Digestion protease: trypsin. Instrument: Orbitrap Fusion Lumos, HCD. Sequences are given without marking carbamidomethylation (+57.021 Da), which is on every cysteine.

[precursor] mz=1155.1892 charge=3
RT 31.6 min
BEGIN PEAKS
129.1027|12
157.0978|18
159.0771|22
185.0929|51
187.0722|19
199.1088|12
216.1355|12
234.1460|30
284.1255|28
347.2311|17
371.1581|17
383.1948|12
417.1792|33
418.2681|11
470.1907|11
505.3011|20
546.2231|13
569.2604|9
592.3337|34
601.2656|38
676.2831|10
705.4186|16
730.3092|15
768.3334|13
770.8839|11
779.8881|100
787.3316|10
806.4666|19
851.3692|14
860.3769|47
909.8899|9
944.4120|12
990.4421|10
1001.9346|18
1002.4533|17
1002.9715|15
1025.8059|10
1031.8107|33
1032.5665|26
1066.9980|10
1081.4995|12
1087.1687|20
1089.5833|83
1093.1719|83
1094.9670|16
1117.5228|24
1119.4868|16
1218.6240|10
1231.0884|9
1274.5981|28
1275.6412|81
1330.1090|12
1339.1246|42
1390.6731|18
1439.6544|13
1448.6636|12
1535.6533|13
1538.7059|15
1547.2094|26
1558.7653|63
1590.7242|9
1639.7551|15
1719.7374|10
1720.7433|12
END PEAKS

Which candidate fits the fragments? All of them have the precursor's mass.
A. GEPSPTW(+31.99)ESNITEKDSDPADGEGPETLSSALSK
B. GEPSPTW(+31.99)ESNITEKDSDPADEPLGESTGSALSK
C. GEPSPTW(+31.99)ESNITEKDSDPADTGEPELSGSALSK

Answer: A, GEPSPTW(+31.99)ESNITEKDSDPADGEGPETLSSALSK. For the b and y ions, the match counts are 28 for A, 22 for B and 22 for C.

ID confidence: 0.90
Interpreted peaks:
ion	m/z
y2	234.15
y3	347.23
y4	418.27
y5	505.30
y6	592.33
y7	705.42
y8	806.47
y10	1032.57
y11	1089.58
y12	1218.62
y13	1275.64
y14	1390.67
y16	1558.77
y16^2+	779.89
y21^2+	1067.00
y22^2+	1117.52
y24^2+	1231.09
y25^2+	1274.60
y26^2+	1339.12
y29^2+	1547.21
y30^2+	1590.72
y31^3+	1093.17
b2	187.07
b3	284.13
b4	371.16
b6	569.26
b7	787.33
b18^2+	1001.93
b20^2+	1094.97
y1-H2O	129.10
y2-H2O	216.14
y16-H2O^2+	770.88
y26-H2O^2+	1330.11
y27-NH3^2+	1439.65
y29-NH3^2+	1538.71
a2	159.08
int. PS-CO	157.10
int. PS	185.09
int. PT	199.11
int. PSPT	383.19
int. PTW(+31.99)	417.18
int. PADGE	470.19
int. PTW(+31.99)E	546.22
int. PSPTW(+31.99)	601.27
int. PSPTW(+31.99)E	730.31